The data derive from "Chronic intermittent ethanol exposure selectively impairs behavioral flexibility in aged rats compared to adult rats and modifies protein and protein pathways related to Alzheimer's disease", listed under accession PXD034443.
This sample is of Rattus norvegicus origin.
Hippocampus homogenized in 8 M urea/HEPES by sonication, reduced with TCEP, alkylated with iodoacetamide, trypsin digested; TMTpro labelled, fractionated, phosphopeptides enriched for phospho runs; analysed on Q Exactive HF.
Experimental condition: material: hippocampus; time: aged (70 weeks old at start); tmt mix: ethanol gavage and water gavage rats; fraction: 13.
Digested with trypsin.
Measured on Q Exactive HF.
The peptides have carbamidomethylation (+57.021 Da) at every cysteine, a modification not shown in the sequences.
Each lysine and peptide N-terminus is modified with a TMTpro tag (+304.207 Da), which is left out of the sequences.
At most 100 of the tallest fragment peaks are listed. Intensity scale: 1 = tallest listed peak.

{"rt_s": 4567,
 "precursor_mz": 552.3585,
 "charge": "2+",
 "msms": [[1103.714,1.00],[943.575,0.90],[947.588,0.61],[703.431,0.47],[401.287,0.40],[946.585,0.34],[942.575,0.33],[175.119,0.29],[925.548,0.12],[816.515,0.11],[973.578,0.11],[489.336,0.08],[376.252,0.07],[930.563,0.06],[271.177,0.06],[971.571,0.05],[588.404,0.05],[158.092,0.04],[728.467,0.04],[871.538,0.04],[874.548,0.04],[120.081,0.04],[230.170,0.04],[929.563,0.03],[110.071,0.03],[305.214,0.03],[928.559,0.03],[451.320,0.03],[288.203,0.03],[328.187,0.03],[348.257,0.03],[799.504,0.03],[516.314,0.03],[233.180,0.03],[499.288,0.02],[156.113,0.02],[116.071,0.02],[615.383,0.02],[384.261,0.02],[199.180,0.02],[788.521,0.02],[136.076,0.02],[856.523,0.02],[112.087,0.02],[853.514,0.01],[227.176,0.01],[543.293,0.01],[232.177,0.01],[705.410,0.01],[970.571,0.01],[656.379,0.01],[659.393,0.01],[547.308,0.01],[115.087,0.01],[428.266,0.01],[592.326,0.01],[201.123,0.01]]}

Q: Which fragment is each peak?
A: 1103.714: prec; 703.431: b4; 401.287: y3; 175.119: y1; 816.515: b5; 489.336: b2; 376.252: b1; 271.177: y2-NH3; 588.404: b3; 158.092: y1-NH3; 728.467: y6; 305.214: cleaved tag; 288.203: y2; 328.187: internal LVD; 348.257: a1; 516.314: y4; 499.288: y4-NH3; 615.383: y5; 384.261: y3-NH3; 788.521: a5; 112.087: imm R-NH3

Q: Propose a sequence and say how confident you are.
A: ALVDILR, probability 99%

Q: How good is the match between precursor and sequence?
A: From the calculated m/z, 552.3590, an error of -0.9 ppm follows.